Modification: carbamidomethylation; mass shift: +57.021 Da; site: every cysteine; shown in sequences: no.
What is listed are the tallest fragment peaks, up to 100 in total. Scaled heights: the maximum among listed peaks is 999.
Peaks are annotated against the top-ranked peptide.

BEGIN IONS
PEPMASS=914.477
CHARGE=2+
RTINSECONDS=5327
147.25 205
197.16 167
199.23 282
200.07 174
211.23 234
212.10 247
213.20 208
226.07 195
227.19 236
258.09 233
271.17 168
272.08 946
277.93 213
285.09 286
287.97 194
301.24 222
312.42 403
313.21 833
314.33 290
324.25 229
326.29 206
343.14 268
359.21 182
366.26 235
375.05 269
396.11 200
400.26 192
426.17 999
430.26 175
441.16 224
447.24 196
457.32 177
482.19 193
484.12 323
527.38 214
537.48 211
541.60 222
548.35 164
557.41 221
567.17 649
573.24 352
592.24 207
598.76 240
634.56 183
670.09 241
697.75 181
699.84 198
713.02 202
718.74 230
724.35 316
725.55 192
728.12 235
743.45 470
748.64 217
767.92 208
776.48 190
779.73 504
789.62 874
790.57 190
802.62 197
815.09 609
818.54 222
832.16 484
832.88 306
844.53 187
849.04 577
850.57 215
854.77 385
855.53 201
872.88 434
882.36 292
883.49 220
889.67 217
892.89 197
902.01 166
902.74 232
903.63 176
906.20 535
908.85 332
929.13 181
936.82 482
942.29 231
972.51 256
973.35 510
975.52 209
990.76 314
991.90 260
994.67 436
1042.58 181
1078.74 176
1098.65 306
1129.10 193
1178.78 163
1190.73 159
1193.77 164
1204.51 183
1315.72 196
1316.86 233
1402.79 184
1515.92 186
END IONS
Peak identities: 272.08: y2 +PR | 359.21: y3 +S | 789.62: y7 | 975.52: y9 +SV | 1315.72: y13 | 1402.79: y14 +S | 1515.92: y15 +L | 815.09: y16 2+ +I | 313.21: b3 +[Carbamyl]-GVI | 426.17: b4 +L | 724.35: b8 | 285.09: a3 | 790.57: y7 M+1
Candidates:
  [Carbamyl]-GVILSGGPESVTTDLSPR, probability 0.90
Mods: carbamylation on the N-terminus
Calculated monoisotopic mass: 1826.9374 Da
Bonds covered: 9 of 17
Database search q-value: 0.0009
Residues whose order the peaks leave open: G1-V2, G6-P8, S10-V11, T12-L15, P17-R18

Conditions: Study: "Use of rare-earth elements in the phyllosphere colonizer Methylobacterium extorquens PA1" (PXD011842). Taxon: Methylorubrum extorquens PA1. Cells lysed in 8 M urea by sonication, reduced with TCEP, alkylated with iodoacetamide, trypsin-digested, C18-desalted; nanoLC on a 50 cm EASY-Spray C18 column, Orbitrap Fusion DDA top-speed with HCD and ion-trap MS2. Sample details: strain: PA1; material: bacterial cells. The peptides come from proteins digested with trypsin. The instrument in this experiment was Orbitrap Fusion; ions were fragmented by HCD. Fragment tolerance: 0.5 m/z.